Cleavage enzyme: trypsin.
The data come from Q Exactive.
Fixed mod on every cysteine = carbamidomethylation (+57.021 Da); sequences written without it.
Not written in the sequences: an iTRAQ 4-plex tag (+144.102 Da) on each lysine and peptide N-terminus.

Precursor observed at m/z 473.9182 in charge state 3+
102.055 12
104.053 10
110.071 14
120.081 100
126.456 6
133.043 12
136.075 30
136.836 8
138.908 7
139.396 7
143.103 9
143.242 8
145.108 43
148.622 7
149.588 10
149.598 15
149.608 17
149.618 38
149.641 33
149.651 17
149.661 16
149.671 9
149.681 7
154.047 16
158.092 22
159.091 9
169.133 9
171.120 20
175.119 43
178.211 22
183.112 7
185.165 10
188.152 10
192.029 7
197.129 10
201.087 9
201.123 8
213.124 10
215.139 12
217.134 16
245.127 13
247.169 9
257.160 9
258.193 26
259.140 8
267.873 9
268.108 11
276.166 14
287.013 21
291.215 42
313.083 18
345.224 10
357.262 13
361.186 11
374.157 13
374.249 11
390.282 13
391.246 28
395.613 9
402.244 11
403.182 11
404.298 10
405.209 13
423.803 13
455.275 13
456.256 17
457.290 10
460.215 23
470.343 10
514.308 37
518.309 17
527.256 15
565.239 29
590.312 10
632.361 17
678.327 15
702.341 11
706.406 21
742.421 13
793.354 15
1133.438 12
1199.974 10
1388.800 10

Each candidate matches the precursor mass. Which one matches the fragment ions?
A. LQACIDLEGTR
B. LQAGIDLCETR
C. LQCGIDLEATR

B, namely LQAGIDLCETR. Matched b and y ions by option: 4 for A, 10 for B and 3 for C.

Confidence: very strong
Assigned peaks:
102.06 immonium E
133.04 immonium C(cam)
145.11 tag ion
158.09 y1-NH3
175.12 y1
258.19 b1
259.14 y2-NH3
276.17 y2
405.21 y3
457.29 b3
514.31 b4
565.24 y4
678.33 y5
742.42 b6
793.35 y6